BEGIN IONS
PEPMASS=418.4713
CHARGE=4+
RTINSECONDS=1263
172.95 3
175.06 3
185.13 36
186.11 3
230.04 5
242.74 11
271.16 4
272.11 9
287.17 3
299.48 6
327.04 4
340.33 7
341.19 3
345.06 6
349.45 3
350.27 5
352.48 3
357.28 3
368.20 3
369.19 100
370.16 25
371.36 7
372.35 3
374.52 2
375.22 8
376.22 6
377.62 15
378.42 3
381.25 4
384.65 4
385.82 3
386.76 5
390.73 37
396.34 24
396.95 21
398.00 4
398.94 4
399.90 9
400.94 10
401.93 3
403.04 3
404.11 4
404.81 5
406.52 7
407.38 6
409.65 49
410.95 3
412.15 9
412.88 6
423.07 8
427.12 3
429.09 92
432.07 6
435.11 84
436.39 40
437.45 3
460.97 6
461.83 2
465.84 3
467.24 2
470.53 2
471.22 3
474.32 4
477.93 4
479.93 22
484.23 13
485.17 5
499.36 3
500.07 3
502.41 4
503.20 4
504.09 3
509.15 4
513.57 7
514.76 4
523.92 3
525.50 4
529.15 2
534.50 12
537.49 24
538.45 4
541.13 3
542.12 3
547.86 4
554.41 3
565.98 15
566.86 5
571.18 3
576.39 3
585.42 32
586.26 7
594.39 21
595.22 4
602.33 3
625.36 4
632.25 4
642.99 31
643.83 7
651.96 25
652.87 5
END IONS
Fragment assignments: 175.06 y(1); 272.11 y(2); 369.19 y(3); 185.13 y(3)(2+); 484.23 y(4); 242.74 y(4)(2+); 479.93 b(9)(2+); 537.49 b(10)(2+); 565.98 b(11)(2+); 377.62 b(11)(3+); 594.39 b(12)(2+); 651.96 b(13)(2+); 435.11 b(13)(3+); 585.42 b(12)-H2O(2+); 642.99 b(13)-H2O(2+); 400.94 y(8)(2+) or b(7)(2+); 436.39 y(9)(2+) or b(8)(2+); 370.16 y(3) 13C; 485.17 y(4) 13C
Leading candidate: VHHLVLTASDGGDPPR
Reliability: 0.99
Monoisotopic mass: 1669.8536 Da | Mass error: +1.5 ppm | Intensity explained: 49% | Bond coverage: 7 of 15

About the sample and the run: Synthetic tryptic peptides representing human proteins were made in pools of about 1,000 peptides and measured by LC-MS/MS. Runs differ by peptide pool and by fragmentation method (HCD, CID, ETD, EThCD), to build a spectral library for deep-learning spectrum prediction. The mass spectrometer used was Orbitrap Fusion ETD, with CID as the fragmentation method. Low-resolution MS/MS; allow 0.5 m/z on fragment masses. Material: synthetic peptides.